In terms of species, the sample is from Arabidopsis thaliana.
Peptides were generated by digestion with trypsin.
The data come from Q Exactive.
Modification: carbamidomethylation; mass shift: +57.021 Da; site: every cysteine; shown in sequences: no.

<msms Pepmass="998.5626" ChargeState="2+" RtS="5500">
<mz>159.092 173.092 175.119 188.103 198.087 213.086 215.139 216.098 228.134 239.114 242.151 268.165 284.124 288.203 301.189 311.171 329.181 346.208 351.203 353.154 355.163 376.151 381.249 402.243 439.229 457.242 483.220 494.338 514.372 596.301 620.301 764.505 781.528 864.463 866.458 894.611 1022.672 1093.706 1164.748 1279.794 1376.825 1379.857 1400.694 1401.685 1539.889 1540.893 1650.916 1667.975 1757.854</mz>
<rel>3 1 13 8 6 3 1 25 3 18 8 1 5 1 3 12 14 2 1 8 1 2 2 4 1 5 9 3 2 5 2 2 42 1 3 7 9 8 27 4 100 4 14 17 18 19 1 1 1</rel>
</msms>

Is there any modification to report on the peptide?
The answer is no.

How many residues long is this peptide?
Number of residues: 18.

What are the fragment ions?
  175.119 y1+ +R
  288.203 y2+ +I
  514.372 y4+ +LI
  781.528 y7+ +PGI
  894.611 y8+ +I
  1022.672 y9+ +Q
  1093.706 y10+ +A
  1164.748 y11+ +A
  1376.825 y13+ +PD
  1539.889 y14+ +Y
  216.098 b2+ +NT
  329.181 b3+ +L
  457.242 b4+ +Q
  620.301 b5+ +Y
  764.505 y7-NH3+
  1650.916 y15-NH3+
  198.087 b2-H2O+
  311.171 b3-H2O+
  439.229 b4-H2O+
  188.103 a2+
  301.189 a3+
  213.086 internal PD
  215.139 internal TL
  242.151 internal LQ
  268.165 internal IPG
  284.124 internal PDA
  355.163 internal PDAA
  376.151 internal YPD
  381.249 internal IPGI
  483.220 internal PDAAQ
  596.301 internal PDAAQI
  1540.893 y14+ M+1

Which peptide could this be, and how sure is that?
* NTLQYPDAAQIPGILIIR	0.99

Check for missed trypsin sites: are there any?
There are none.

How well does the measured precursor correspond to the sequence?
Taking 998.5649 as the calculated m/z, the error equals -2.3 ppm.

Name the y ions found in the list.
y1, y2, y4, y7, y8, y9, y10, y11, y13 and y14.